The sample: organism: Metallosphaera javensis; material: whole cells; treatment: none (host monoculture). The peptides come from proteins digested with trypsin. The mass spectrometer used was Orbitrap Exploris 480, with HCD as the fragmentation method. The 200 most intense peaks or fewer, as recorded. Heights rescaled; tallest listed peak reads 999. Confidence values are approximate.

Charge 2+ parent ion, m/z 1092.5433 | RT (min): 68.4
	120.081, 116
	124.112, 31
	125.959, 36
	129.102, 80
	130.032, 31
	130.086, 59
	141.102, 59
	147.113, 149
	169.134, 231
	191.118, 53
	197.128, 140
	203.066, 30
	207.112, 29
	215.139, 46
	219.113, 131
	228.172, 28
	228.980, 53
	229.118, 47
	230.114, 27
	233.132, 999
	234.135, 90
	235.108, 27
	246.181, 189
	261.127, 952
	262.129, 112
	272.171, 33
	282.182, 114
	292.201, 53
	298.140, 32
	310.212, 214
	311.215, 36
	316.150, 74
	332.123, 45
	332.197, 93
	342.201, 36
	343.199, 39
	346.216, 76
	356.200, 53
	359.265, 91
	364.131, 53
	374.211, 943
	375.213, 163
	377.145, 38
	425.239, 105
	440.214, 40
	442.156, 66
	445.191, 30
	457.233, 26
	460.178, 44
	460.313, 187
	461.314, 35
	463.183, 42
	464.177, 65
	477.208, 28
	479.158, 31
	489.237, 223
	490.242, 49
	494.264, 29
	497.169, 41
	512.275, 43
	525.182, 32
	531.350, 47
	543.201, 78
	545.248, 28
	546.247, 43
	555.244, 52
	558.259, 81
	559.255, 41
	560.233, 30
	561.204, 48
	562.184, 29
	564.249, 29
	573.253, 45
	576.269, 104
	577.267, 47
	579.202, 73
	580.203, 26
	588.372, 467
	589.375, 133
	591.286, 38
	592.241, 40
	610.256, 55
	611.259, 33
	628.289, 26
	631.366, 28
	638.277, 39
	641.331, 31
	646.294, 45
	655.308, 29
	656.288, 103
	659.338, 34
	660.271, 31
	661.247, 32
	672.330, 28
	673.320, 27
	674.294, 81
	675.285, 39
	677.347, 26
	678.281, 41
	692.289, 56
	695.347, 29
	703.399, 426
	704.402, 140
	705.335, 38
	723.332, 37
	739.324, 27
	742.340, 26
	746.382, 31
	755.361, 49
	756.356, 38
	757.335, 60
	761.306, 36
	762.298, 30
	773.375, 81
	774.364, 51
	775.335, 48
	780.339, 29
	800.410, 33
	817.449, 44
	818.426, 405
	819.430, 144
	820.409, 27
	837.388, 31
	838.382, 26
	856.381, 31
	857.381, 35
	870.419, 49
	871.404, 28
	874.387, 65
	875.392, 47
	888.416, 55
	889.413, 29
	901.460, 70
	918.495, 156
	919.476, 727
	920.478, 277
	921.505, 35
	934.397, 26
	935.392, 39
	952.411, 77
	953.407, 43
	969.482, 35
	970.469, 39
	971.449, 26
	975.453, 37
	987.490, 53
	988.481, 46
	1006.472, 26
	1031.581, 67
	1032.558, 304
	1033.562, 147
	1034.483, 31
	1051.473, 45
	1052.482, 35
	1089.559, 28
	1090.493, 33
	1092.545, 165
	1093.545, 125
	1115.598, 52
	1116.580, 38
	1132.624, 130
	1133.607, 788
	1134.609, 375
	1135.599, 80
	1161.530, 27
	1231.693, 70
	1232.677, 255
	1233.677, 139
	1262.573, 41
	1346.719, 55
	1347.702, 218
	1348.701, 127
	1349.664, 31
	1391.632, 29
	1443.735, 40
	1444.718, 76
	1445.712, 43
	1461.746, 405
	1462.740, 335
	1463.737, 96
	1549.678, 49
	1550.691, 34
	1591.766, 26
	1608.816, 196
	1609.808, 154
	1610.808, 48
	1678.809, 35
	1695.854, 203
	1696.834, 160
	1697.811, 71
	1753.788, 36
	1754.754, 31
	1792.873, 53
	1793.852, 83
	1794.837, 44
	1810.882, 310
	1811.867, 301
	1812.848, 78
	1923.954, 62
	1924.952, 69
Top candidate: M[+15.9949]LIDSFNDVTITN[+0.9840]DGATIVK
Conf.: 0.99
Chemical formula: C94H154N22O35S | Monoisotopic mass: 2183.0668 Da
Fragment assignments: 233.132 = a2, 261.127 = b2, 374.211 = b3, 1133.607 = y11, 919.476 = y9, 588.372 = y6, 703.399 = y7, 818.426 = y8, 1461.746 = y14, 1134.609 = y11 isotope, 1462.740 = y14 isotope, 1810.882 = y17, 1032.558 = y10, 920.478 = y9 isotope, 1232.677 = y12, 489.237 = b4, 1347.702 = y13, 310.212 = b3-64, 1695.854 = y16, 1608.816 = y15, 246.181 = y2, 460.313 = y4, 1092.545 = prec^2+, 375.213 = b3 isotope, 1609.808 = y15 isotope, 147.113 = y1, 1033.562 = y10 isotope, 819.430 = y8 isotope, 197.128 = b2-64, 704.402 = y7 isotope, 1233.677 = y12 isotope, 589.375 = y6 isotope, 1348.701 = y13 isotope, 120.081 = immonium F, 262.129 = b2 isotope, 425.239 = b4-64, 576.269 = b5, 1463.737 = y14 2nd isotope, 359.265 = y3, 234.135 = a2 isotope, 1793.852 = y17-17, 558.259 = b5-18, 129.102 = y1-18, 952.411 = b8, 346.216 = a3, 1444.718 = y14-17, 316.150 = internal IDS, 901.460 = y9-18, 1924.952 = y18 isotope, 464.177 = internal DSFN, 1923.954 = y18, 130.086 = y1-17, 888.416 = b8-64, 356.200 = b3-18, 1792.873 = y17-18, 1115.598 = y11-18, 490.242 = b4 isotope, 1610.808 = y15 2nd isotope, 229.118 = internal ID, 531.350 = y5, 215.139 = internal TI, 1051.473 = b9, 1445.712 = y14-17 isotope, 953.407 = b8 isotope, 512.275 = b5-64, 1443.735 = y14-18, 935.392 = b8-17, 343.199 = internal GATI, 1116.580 = y11-17, 377.145 = internal FND, 705.335 = b6-18, 723.332 = b6, 311.215 = b3-64 isotope, 342.201 = internal LID, 461.314 = y4 isotope, 1052.482 = b9 isotope, 1678.809 = y16-17, 659.338 = b6-64, 800.410 = y8-18, 298.140 = internal IDS-18, 837.388 = b7, 445.191 = internal ITN[+0.9840]D, 203.066 = internal DS, 207.112 = internal SF-28, 695.347 = a6, 889.413 = b8-64 isotope, 228.172 = y2-18, 235.108 = internal SF, 230.114 = internal GAT, 934.397 = b8-18